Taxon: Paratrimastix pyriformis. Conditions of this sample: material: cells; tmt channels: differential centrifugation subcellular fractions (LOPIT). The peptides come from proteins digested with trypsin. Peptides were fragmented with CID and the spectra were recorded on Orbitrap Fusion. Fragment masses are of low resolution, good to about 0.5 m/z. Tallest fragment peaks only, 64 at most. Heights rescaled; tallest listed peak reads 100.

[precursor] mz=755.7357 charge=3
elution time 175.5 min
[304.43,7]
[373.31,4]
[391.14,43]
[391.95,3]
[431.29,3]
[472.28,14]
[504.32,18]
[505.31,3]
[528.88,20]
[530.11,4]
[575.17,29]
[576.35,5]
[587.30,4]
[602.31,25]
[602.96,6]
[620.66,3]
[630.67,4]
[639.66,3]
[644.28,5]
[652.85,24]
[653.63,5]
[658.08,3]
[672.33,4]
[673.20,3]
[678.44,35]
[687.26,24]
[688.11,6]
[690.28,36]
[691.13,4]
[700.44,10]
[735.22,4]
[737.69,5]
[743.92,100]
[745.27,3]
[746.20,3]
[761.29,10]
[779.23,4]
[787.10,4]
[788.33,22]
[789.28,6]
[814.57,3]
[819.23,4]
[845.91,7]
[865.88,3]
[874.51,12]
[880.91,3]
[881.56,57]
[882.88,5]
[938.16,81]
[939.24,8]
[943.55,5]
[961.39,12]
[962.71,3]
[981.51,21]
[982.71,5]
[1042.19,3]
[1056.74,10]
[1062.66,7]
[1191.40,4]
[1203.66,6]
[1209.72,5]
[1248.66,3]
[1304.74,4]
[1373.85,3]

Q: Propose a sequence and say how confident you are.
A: (tmt)-SNVGINELFTSIADAISER - 99%

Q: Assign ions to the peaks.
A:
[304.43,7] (?)
[373.31,4] (?)
[391.14,43] (y3+)
[391.95,3] (y3+ isotope)
[431.29,3] (b2+)
[472.28,14] (y9-H2O++ or b7++)
[504.32,18] (y4+)
[505.31,3] (y4+ isotope)
[528.88,20] (b8++)
[530.11,4] (?)
[575.17,29] (y5+)
[576.35,5] (y5+ isotope)
[587.30,4] (b4+)
[602.31,25] (b9++)
[602.96,6] (?)
[620.66,3] (?)
[630.67,4] (?)
[639.66,3] (?)
[644.28,5] (?)
[652.85,24] (b10++ or y12-H2O++)
[653.63,5] (?)
[658.08,3] (?)
[672.33,4] (?)
[673.20,3] (?)
[678.44,35] (?)
[687.26,24] (b11-H2O++)
[688.11,6] (?)
[690.28,36] (y6+)
[691.13,4] (y6+ isotope)
[700.44,10] (b5+)
[735.22,4] (?)
[737.69,5] (?)
[743.92,100] (b12-H2O++)
[745.27,3] (?)
[746.20,3] (?)
[761.29,10] (y7+)
[779.23,4] (?)
[787.10,4] (?)
[788.33,22] (b13++)
[789.28,6] (?)
[814.57,3] (b6+)
[819.23,4] (?)
[845.91,7] (b14++)
[865.88,3] (?)
[874.51,12] (y8+)
[880.91,3] (?)
[881.56,57] (b15++)
[882.88,5] (?)
[938.16,81] (b16++)
[939.24,8] (?)
[943.55,5] (b7+)
[961.39,12] (y9+)
[962.71,3] (?)
[981.51,21] (b17++)
[982.71,5] (?)
[1042.19,3] (?)
[1056.74,10] (b8+)
[1062.66,7] (y10+)
[1191.40,4] (?)
[1203.66,6] (b9+)
[1209.72,5] (y11+)
[1248.66,3] (?)
[1304.74,4] (b10+)
[1373.85,3] (?)